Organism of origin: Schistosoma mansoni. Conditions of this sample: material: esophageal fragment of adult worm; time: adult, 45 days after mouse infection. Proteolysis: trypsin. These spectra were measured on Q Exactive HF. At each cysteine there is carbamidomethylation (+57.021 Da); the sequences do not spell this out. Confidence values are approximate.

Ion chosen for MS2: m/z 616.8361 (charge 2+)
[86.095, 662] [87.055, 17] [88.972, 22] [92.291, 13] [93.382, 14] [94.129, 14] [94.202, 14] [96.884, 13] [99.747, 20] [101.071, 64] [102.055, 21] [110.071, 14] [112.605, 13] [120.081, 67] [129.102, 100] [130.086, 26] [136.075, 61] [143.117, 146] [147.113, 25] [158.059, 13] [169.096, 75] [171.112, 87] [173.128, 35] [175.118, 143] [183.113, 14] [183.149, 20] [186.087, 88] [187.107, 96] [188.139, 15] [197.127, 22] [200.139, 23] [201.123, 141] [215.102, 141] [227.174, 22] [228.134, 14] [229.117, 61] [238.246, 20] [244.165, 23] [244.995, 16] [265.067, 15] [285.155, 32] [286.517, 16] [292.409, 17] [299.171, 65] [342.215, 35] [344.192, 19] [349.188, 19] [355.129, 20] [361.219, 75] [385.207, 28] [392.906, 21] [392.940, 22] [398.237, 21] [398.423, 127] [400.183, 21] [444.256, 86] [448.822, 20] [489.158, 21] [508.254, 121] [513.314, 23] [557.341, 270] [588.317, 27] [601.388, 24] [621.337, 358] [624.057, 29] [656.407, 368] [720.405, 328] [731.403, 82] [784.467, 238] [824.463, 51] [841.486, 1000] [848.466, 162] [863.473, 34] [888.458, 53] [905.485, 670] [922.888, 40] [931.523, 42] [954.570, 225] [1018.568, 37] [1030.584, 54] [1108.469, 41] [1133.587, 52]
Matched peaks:
86.095	imm(L/I)
101.071	imm(Q)
175.118	y1
187.107	a2
215.102	b2
285.155	internal GQV
299.171	internal IGQ
344.192	y3-NH3
361.219	y3
385.207	b4
398.237	internal IGQV
444.256	y4-CH4SO
508.254	y4
557.341	y5-CH4SO
621.337	y5
656.407	y6-CH4SO
720.405	y6
784.467	y7-CH4SO
841.486	y8-CH4SO
848.466	y7
888.458	y8-NH3
905.485	y8
954.570	y9-CH4SO
1018.568	y9
1133.587	y10
Match: VDIGQVIM[Oxidation]SVR
Estimated confidence: 0.99
PTMs: oxidation on M8
Molecular formula: C52H93N15O17S
Precursor mass error: -1.5 ppm
Intensity explained: 72%
Backbone bonds with an ion: 9 of 10